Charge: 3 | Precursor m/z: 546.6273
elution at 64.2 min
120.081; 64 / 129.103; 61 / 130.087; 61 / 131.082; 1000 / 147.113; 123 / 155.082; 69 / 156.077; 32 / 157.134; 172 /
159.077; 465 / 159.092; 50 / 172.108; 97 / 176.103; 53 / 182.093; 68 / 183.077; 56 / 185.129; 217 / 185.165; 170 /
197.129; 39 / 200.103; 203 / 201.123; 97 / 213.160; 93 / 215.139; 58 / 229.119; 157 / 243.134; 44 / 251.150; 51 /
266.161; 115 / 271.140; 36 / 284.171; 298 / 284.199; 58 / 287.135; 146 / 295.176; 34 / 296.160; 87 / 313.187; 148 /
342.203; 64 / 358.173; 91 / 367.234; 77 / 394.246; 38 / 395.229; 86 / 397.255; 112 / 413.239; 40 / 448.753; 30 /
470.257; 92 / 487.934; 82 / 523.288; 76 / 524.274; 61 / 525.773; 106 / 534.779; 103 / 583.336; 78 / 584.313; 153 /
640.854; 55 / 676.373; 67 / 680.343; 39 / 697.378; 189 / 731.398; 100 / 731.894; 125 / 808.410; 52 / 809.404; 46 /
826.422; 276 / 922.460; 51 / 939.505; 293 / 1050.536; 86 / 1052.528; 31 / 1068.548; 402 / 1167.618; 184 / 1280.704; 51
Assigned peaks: y1 = 147.11; y2 = 284.17; y3 = 397.26; y4 = 583.34; y5 = 697.38; y6 = 826.42; y7 = 939.51; y7^2 = 470.26; y8 = 1068.55; y8^2 = 534.78; y9 = 1167.62; y9^2 = 584.31; y10 = 1280.70; y10^2 = 640.85; y11^2 = 676.37; b2 = 159.08; b3 = 287.14; b4 = 358.17; y1-18 = 129.10; y1-17 = 130.09; y2-18 = 266.16; y6-18 = 808.41; y8-18 = 1050.54; y8-18^2 = 525.77; y12-18^2 = 731.40; y12-17^2 = 731.89; a2 = 131.08; internal AL-28 = 157.13; internal AQ-28 = 172.11; internal AL = 185.13; internal LV-28 = 185.17; internal AQ = 200.10; internal VE-28 = 201.12; internal LV = 213.16; internal EL-28 = 215.14; internal VE = 229.12; internal EL = 243.13; internal LH = 251.15; internal AQA = 271.14; internal ALV = 284.20; internal QAL = 313.19; internal LVE = 342.20; internal ALVE = 413.24; Imm-W = 159.09; y6-18 isotope = 809.40
Leading candidate: SAQALVELENWLHK, very high
Monoisotopic mass: 1636.8573 Da | Matched intensity: 86% | Backbone bonds with an ion: 12 of 13 | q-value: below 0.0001 | Precursor neutral mass: 1636.860 Da | Residues whose order the peaks leave open: S1-A2

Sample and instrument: Species of origin: Photorhabdus laumondii. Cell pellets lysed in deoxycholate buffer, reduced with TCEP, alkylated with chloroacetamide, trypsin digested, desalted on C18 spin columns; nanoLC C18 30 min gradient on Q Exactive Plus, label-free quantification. Peptides were produced with trypsin as the protease.